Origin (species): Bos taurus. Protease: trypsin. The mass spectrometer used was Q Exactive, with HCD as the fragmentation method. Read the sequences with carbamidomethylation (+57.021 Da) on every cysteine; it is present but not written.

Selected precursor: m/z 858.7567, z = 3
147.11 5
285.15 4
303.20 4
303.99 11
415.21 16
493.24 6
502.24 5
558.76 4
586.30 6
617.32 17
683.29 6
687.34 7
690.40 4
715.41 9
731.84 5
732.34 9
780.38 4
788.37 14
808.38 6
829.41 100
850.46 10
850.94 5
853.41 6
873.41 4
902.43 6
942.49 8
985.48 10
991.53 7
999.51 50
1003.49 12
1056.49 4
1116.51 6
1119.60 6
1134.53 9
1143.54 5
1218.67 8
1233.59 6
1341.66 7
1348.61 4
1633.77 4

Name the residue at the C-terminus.
The residue is lysine (K).

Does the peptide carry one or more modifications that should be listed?
No, there is none to report.

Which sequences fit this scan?
  TAYHLTSQTMVDNLGLPDGQEGVK, probability 0.99

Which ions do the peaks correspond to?
147.11 is y1 +K, 303.20 is y3 +GV, 617.32 is y6 +GQE, 732.34 is y7 +D, 829.41 is y8 +P, 415.21 is y8^2, 942.49 is y9 +L, 999.51 is y10 +G, 1341.66 is y13 +DNL, 586.30 is b5, 687.34 is b6 +T, 902.43 is b8 +SQ, 1003.49 is b9 +T, 502.24 is b9^2, 1134.53 is b10 +M, 1233.59 is b11 +V, 1348.61 is b12 +D, 731.84 is b13^2 +N, 788.37 is b14^2 +L, 873.41 is b16^2 +GL, 985.48 is b9-18, 493.24 is b9-18^2, 1116.51 is b10-18, 558.76 is b10-18^2, 808.38 is b15-17^2, 285.15 is internal NLG

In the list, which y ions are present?
y1, y3, y6, y7, y8, y9, y10 and y13.

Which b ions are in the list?
b5, b6, b8, b9, b10, b11, b12, b13, b14 and b16.

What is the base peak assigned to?
What appears at m/z 829.41 is y8, namely the last 8 residues (PDGQEGVK), charge 1+.

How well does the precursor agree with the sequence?
Calculated m/z: 858.7550; error: +2.0 ppm.